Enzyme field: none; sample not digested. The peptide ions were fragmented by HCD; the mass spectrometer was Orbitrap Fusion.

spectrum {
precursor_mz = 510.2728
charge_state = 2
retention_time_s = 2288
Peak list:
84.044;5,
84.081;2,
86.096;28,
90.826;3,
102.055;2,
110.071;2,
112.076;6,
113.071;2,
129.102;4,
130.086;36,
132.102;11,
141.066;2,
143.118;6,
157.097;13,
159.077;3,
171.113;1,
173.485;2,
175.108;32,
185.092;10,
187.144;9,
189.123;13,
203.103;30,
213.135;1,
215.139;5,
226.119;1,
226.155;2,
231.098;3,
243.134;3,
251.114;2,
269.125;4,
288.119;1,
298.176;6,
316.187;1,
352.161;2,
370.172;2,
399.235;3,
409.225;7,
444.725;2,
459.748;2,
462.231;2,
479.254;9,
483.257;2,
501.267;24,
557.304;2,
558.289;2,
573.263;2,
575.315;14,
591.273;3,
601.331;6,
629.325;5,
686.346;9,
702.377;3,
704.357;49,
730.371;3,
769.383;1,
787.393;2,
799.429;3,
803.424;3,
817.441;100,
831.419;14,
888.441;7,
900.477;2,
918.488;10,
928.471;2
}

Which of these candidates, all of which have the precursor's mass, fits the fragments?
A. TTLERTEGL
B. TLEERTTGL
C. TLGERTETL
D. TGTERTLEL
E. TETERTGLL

Result: A, TTLERTEGL.

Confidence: 0.99
Fragment ions: 132.102 (y1), 189.123 (y2), 575.315 (y5), 704.357 (y6), 817.441 (y7), 409.225 (y7^2), 918.488 (y8), 459.748 (y8^2), 203.103 (b2), 316.187 (b3), 601.331 (b5), 702.377 (b6), 831.419 (b7), 888.441 (b8), 444.725 (b8^2), 171.113 (y2-H2O), 557.304 (y5-H2O), 558.289 (y5-NH3), 686.346 (y6-H2O), 799.429 (y7-H2O), 900.477 (y8-H2O), 185.092 (b2-H2O), 298.176 (b3-H2O), 175.108 (a2), 803.424 (a7), 501.267 (parent-H2O^2), 187.144 (internal TL-CO), 215.139 (internal TL), 231.098 (internal TE), 243.134 (internal LE), 288.119 (internal TEG), 399.235 (internal LER), 84.044 (imm. E-H2O), 86.096 (imm. L/I), 102.055 (imm. E)